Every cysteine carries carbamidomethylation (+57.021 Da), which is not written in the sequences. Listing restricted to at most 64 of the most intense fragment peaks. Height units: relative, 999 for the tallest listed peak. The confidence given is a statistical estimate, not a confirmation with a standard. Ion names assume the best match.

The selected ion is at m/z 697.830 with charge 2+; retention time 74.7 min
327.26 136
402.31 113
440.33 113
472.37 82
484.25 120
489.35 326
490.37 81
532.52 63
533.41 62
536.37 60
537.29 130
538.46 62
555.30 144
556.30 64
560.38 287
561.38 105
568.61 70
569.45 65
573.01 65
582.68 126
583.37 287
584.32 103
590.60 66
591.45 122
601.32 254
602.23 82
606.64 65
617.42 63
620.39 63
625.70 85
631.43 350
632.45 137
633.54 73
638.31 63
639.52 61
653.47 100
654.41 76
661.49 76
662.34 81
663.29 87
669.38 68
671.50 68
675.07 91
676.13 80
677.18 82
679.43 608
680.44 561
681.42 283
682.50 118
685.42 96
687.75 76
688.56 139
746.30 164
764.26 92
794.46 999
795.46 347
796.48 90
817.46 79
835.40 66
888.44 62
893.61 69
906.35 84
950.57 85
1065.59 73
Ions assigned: y4 at 402.31; y5 at 489.35; y6 at 560.38; y7 at 631.43; y8 at 794.46; y9 at 893.61; y10 at 950.57; y11 at 1065.59; b6 at 601.32; b7 at 764.26; b8 at 835.40; b9 at 906.35; y3-H2O at 327.26; y5-NH3 at 472.37; b5-H2O at 484.25; b6-H2O at 583.37; b7-H2O at 746.30; b8-H2O at 817.46; b9-H2O at 888.44; y5 iso1 at 490.37; y6 iso1 at 561.38; b6-H2O iso1 at 584.32; b6 iso1 at 602.23; y7 iso1 at 632.45; y8 iso1 at 795.46
Assignment: EEADGVYAASGGLR
Assignment confidence: 99%
PTMs: none | Monoisotopic mass: 1393.6474 Da | Bond coverage: 8 of 13 | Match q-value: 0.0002 | Source protein: Tyrosine-protein kinase Fes/Fps (FES, P07332) | Taxon: Homo sapiens | Observed mass: 1393.645 Da | Stretches of unproven order: E1-A3, G11-R14

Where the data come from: The sample under study is from Homo sapiens. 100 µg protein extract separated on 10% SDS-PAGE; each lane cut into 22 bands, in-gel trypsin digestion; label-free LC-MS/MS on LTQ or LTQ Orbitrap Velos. Protease for the digest: trypsin. Fragmentation used: CID. Expect fragment mass errors of up to 0.5 m/z.